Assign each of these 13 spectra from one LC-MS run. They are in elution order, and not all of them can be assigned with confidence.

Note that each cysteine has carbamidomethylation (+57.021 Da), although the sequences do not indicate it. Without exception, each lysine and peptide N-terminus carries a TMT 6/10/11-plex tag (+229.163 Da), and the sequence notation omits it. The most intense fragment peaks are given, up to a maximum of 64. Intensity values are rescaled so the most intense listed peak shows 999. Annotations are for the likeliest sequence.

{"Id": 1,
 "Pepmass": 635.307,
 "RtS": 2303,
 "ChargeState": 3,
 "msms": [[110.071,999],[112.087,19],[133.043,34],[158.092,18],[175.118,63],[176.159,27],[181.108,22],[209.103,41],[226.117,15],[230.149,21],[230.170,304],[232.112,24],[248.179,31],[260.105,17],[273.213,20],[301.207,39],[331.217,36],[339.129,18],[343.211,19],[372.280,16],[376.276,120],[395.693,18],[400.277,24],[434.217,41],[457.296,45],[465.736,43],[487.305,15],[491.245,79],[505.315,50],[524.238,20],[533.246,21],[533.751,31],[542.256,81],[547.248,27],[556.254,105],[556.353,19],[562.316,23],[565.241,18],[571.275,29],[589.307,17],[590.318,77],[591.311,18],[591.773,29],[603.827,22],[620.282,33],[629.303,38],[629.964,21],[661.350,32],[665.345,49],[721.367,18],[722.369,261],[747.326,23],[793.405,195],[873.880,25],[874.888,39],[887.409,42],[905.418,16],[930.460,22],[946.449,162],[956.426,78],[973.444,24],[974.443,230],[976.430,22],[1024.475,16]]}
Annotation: 110.07 -> immonium H, 133.04 -> immonium C(cam), 181.11 -> internal HA-CO, 209.10 -> internal HA, 230.17 -> whole tag, 232.11 -> internal CV-CO, 260.11 -> internal CV, 331.22 -> b1, 376.28 -> y1, 465.74 -> y6^2, 487.31 -> y2-H2O, 491.25 -> b2, 505.32 -> y2, 547.25 -> b8-H2O^2, 556.25 -> b8^2, 562.32 -> a3, 590.32 -> b3, 591.77 -> b9^2, 620.28 -> b10^2, 629.30 -> precursor-H2O^3, 661.35 -> b4, 665.35 -> y3, 722.37 -> y4, 793.41 -> y5, 887.41 -> b6, 930.46 -> y6, 946.45 -> a7, 956.43 -> b7-H2O, 974.44 -> b7
Top hit: TCVAD(-18.01)ESHAGCEK (0.35) / TCVADES(-18.01)HAGCEK (0.35) / TCVADE(-18.01)SHAGCEK (0.20)
The fragments leave the site open.
Species: Bos taurus

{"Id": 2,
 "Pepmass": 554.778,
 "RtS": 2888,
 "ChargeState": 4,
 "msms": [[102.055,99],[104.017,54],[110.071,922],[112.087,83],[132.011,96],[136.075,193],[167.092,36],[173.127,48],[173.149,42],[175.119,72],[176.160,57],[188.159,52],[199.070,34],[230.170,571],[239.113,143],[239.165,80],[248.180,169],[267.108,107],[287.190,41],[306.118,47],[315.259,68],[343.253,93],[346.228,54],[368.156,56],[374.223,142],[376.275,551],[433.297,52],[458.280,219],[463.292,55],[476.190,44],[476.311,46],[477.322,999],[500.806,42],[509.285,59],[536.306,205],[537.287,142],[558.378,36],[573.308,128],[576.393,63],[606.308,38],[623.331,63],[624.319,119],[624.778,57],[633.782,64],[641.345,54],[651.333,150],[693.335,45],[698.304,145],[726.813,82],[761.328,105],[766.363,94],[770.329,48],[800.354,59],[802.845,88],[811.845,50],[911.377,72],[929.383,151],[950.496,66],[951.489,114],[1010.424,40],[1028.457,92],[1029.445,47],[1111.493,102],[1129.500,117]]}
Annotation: none made
Top hit: not identified

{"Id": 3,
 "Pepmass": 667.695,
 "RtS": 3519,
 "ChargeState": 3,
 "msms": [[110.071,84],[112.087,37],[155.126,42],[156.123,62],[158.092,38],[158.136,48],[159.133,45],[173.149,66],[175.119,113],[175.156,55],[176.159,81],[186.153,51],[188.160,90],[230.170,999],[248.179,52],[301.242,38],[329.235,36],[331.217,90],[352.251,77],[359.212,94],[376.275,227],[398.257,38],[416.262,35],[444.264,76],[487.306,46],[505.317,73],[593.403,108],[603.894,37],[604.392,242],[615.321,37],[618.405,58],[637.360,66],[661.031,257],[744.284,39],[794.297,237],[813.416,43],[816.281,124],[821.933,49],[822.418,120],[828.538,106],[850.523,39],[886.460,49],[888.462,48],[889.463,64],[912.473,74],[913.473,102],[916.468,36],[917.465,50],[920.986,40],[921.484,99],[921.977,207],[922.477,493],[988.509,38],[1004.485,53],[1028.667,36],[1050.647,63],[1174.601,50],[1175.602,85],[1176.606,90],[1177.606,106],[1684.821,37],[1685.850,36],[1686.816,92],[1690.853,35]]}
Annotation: 230.17 -> whole tag, 331.22 -> a1, 359.21 -> b1, 376.28 -> y1, 487.31 -> y2-H2O, 505.32 -> y2, 593.40 -> y6^2, 618.41 -> y3, 816.28 -> b4, 821.93 -> y9^2, 828.54 -> y5
Top hit: ECCDKPLLEK and a sodium ion in place of a proton (+21.982 Da), position not fixed by the fragments (0.90)
Species: Bos taurus

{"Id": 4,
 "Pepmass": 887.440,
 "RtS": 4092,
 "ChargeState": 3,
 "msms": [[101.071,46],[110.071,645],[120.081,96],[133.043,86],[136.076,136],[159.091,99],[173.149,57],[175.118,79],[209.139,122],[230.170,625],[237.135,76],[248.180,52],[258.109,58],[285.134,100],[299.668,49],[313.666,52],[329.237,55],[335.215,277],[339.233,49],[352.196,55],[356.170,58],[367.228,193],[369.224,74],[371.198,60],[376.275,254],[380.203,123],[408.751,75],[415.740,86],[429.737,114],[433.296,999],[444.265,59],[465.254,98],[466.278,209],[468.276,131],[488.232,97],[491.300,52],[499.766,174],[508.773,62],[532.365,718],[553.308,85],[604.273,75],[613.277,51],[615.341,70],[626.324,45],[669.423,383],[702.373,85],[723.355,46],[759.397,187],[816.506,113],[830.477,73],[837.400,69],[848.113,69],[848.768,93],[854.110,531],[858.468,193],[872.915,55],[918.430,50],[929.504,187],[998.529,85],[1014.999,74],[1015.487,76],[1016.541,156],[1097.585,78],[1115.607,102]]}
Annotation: 120.08 -> immonium F, 136.08 -> immonium Y, 175.12 -> y1, 230.17 -> whole tag, 356.17 -> y6^2, 837.40 -> y14^2, 929.50 -> b7, 1015.49 -> y18^2
Top hit: SEAITTPGVRFYNDPAGYAMNR with an M+1 precursor (0.15) / AASDGQYENQSPEPTSPRSPGVR with an M+1 precursor (0.10) / none of these (0.75)
Another sequence also explains some of the peaks.

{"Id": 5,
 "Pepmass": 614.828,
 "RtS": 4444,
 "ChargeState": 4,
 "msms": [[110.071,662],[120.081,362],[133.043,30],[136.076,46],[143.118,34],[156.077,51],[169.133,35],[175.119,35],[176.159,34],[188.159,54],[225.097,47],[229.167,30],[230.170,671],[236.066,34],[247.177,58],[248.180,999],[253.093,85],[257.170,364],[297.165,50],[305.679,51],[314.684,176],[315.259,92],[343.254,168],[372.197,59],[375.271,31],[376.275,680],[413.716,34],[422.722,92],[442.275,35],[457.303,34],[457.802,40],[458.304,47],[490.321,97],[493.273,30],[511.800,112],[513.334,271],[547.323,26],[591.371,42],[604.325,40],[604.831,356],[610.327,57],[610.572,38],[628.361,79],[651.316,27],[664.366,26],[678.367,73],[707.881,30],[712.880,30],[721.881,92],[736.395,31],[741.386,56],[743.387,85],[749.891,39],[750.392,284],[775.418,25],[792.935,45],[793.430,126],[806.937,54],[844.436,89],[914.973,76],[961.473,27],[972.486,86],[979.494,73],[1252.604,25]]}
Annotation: none made
Top hit: no peptide assigned

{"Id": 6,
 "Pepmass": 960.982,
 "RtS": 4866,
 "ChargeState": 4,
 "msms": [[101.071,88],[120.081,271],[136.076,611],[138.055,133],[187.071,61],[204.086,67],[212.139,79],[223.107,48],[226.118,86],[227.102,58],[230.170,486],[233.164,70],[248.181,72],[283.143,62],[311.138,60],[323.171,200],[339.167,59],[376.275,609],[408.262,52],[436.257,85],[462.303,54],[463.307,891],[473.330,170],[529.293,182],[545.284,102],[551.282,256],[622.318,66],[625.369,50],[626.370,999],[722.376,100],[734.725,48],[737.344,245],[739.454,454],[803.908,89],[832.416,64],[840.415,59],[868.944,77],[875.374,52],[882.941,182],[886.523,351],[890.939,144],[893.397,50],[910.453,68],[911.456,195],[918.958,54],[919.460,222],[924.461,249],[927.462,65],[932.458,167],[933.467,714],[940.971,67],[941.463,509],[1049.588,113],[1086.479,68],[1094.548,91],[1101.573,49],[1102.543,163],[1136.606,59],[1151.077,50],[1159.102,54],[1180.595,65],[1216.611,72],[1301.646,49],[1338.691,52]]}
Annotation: 101.07 -> immonium Q, 120.08 -> immonium F, 136.08 -> immonium Y, 187.07 -> internal DA, 226.12 -> internal QP, 227.10 -> internal PE, 230.17 -> whole tag, 283.14 -> internal YF-CO, 311.14 -> internal YF, 339.17 -> internal P(+15.99)PQ, 376.28 -> y1, 463.31 -> y2, 529.29 -> b3, 626.37 -> y3, 722.38 -> b9^2, 739.45 -> y4, 803.91 -> b10^2, 832.42 -> b11^2, 882.94 -> b12^2, 886.52 -> y5, 924.46 -> b13-H2O^2, 933.47 -> b13^2, 1049.59 -> y6, 1086.48 -> b8, 1102.54 -> b16^2, 1136.61 -> y7, 1216.61 -> b18^2
Top hit: NGQPESEDKYGTTP(+15.99)PQLDADSSYFLYSK (0.35) / NGQPESEDKYGTTPP(+15.99)QLDADSSYFLYSK (0.35) / none of these (0.30)
The fragments leave the site open.

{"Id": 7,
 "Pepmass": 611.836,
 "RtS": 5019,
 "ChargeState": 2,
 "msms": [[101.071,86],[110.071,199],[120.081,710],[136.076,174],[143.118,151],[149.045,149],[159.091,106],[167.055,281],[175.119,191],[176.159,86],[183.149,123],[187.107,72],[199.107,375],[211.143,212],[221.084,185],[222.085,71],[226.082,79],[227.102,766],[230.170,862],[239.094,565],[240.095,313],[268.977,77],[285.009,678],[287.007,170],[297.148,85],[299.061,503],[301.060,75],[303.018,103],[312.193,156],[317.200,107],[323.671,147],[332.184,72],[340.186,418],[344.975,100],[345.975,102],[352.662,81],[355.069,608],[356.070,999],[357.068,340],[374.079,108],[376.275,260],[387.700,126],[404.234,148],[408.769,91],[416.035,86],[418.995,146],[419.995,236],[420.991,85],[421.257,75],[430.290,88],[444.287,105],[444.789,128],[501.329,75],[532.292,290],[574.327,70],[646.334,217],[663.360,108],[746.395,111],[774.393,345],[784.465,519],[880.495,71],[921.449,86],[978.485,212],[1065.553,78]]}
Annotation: 101.07 -> immonium Q, 120.08 -> immonium F, 230.17 -> whole tag, 317.20 -> b1, 404.23 -> b2, 532.29 -> b3, 646.33 -> b4, 746.40 -> a5, 774.39 -> b5, 978.49 -> b7
Top hit: SSQNQFGIL (0.85) / none of these (0.15)
Elemental formula: C51[13C]4H88N13[15N]O17
Backbone bonds with an ion: 6 of 8
Species: Bos taurus

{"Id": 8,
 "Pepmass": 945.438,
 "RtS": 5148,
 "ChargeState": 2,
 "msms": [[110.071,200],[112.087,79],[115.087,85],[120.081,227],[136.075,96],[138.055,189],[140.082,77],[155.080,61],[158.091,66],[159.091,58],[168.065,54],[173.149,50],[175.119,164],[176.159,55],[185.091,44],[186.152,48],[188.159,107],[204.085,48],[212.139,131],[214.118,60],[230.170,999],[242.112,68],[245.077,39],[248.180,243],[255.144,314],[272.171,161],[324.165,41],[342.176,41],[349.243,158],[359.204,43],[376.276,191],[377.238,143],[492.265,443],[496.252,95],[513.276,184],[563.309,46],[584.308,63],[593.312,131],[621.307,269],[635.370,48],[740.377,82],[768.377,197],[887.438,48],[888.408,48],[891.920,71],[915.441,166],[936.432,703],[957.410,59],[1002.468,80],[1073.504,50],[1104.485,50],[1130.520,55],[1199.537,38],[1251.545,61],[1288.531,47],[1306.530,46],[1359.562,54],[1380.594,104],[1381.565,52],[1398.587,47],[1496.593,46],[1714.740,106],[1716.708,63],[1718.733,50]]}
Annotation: none made
Top hit: no peptide assigned

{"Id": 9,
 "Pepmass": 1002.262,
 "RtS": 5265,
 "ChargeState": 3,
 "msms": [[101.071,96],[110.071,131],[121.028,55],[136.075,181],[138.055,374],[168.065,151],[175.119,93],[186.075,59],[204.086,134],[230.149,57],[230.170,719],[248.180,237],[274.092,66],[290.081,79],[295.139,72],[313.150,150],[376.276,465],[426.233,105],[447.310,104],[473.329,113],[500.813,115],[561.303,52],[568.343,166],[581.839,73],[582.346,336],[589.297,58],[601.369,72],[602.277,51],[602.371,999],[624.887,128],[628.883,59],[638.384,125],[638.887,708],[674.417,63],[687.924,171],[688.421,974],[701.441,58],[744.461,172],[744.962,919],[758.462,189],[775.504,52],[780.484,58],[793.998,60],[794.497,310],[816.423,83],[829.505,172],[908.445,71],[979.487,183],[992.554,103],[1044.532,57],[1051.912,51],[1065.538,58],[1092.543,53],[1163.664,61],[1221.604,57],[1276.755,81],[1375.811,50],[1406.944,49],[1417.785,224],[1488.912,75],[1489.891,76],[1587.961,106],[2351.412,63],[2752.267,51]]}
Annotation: 101.07 -> immonium Q, 136.08 -> immonium Y, 230.17 -> whole tag, 295.14 -> internal PSQ-H2O, 313.15 -> internal PSQ, 376.28 -> y1, 426.23 -> internal PSQL, 500.81 -> b5^2, 582.35 -> b6^2, 589.30 -> internal PSQLY, 602.37 -> y3, 638.89 -> b7^2, 688.42 -> b8^2, 701.44 -> y4, 744.96 -> b9^2, 758.46 -> y5, 775.50 -> b3, 794.50 -> b10^2, 829.51 -> y6, 992.55 -> y7, 1163.66 -> b6, 1276.76 -> b7, 1417.79 -> y11, 1488.91 -> b9, 1587.96 -> b10
Top hit: TSKPQYLVLVPSQLYAGVPEK (0.99)
Elemental formula: C132[13C]12H233N28[15N]3O37
Backbone bonds with an ion: 13 of 20
Species: Bos taurus

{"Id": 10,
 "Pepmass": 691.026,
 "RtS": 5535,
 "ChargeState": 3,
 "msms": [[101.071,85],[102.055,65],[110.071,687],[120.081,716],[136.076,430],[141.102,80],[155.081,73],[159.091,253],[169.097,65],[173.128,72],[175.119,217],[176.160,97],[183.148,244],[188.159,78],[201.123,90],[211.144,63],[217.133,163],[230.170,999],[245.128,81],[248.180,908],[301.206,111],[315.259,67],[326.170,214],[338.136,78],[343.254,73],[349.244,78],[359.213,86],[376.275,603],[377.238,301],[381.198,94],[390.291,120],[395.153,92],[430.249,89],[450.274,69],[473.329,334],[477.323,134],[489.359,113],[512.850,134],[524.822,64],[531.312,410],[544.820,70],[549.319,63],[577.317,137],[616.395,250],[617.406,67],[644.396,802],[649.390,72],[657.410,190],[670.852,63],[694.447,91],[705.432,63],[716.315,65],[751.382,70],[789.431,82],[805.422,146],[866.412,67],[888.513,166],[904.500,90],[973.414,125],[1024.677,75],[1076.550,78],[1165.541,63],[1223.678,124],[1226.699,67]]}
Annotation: 102.06 -> immonium E, 110.07 -> immonium H, 120.08 -> immonium F, 175.12 -> y1, 230.17 -> whole tag, 326.17 -> internal PLD, 349.24 -> a1, 377.24 -> b1, 531.31 -> b3, 644.40 -> b4, 716.32 -> y5, 888.51 -> b6, 973.41 -> y8, 1165.54 -> y10-H2O
Top hit: FPGIPFPLDAAVECH(+15.99)R (0.40) / none of these (0.60)

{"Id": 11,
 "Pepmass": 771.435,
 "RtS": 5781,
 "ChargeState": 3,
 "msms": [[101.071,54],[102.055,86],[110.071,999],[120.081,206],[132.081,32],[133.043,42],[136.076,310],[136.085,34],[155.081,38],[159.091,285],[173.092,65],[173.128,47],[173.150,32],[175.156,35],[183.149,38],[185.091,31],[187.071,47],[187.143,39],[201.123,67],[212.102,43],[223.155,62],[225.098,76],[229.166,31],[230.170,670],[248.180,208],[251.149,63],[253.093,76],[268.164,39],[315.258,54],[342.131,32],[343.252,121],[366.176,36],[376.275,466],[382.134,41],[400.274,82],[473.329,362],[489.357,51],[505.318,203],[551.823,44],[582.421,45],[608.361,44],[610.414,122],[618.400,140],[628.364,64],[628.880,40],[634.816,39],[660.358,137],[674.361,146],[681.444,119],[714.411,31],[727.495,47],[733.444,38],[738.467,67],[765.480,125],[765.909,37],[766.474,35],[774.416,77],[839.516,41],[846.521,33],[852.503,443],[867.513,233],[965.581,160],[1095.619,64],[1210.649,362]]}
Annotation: none made
Top hit: none found

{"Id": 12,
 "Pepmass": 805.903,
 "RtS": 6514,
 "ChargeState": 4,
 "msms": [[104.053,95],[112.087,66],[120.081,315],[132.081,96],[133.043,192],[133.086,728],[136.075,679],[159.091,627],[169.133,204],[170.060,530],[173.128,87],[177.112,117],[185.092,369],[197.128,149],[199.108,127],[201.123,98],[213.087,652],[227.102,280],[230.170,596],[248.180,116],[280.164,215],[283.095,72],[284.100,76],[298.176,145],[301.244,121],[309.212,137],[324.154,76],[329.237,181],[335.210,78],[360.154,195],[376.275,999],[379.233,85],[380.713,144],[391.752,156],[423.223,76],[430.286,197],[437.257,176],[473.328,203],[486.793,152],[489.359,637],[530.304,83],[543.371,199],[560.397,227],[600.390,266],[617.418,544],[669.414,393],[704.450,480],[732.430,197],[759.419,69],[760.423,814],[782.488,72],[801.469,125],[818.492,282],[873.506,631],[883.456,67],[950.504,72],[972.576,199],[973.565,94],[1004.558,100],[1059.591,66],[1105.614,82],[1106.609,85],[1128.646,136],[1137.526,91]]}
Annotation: 104.05 -> immonium M, 112.09 -> immonium R-NH3, 133.04 -> immonium C(cam), 136.08 -> immonium Y, 159.09 -> immonium W, 230.17 -> whole tag, 376.28 -> y1, 489.36 -> y2, 530.30 -> b8^2, 950.50 -> y6, 1059.59 -> b8
Top hit: TTVSTRSPQDQCWETYVGQEM(+15.99)LK with an M+2 precursor (0.30) / none of these (0.70)

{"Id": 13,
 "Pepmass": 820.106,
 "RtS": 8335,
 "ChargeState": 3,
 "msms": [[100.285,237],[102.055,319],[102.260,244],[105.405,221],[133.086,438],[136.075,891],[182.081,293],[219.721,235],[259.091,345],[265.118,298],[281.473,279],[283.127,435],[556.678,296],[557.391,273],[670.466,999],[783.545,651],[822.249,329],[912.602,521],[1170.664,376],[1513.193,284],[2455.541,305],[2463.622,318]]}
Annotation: 102.06 -> immonium E, 136.08 -> immonium Y, 182.08 -> y1, 259.09 -> internal EE, 265.12 -> y2-H2O, 283.13 -> y2, 557.39 -> b3, 670.47 -> b4, 783.55 -> b5, 912.60 -> b6, 1170.66 -> b8
Top hit: IITILEEEVQVSVCGLYTY (0.90)
Elemental formula: C109[13C]4H181N22[15N]O35S
Backbone bonds with an ion: 7 of 18
Species: Bos taurus

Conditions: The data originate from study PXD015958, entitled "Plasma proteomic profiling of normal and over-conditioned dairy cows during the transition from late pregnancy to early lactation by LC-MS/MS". Sampled organism(s): Bos taurus. Sample conditions: strain: Holstein; material: blood plasma. The protease here was trypsin. Measurements were performed with Q Exactive Plus as the instrument.